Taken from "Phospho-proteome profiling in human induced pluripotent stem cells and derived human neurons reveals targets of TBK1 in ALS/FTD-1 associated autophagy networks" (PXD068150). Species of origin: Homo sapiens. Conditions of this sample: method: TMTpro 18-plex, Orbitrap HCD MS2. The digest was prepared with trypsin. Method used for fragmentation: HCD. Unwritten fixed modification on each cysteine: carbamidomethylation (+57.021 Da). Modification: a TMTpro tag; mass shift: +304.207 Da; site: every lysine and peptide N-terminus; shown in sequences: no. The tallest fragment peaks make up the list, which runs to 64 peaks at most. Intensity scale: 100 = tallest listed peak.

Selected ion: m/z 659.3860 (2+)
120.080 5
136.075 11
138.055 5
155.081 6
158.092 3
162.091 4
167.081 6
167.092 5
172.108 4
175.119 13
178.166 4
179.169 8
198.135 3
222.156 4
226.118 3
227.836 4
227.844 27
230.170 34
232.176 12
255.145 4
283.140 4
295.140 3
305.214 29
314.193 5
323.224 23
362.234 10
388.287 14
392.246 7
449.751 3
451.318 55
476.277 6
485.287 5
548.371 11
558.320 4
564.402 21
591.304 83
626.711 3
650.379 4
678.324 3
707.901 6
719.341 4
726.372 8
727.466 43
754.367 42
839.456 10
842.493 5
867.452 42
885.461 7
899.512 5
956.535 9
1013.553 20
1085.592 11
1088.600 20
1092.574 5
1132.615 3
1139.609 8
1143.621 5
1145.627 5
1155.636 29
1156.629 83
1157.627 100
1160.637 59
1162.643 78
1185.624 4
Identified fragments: y1 at 451.318 | y2 at 564.402 | y3 at 727.466 | y4 at 842.493 | y5 at 899.512 | y6 at 956.535 | b1 at 362.234 | b3 at 476.277 | b4 at 591.304 | b5 at 754.367 | b6 at 867.452 | a5 at 726.372 | a6 at 839.456 | p-H2O++ at 650.379 | imm. Y at 136.075 | tag ion at 305.214
Best candidate: GGGDYLK (confidence 99%)
Modifications: only the fixed ones | Molecular formula: C47[13C]14H98N10[15N]4O17 | Calculated mass: 1316.7585 Da | Share of listed intensity explained: 36% | From protein: 1-acyl-sn-glycerol-3-phosphate acyltransferase alpha (AGPAT1, Q99943) | Residues: 271-277 | Protein's organism: Homo sapiens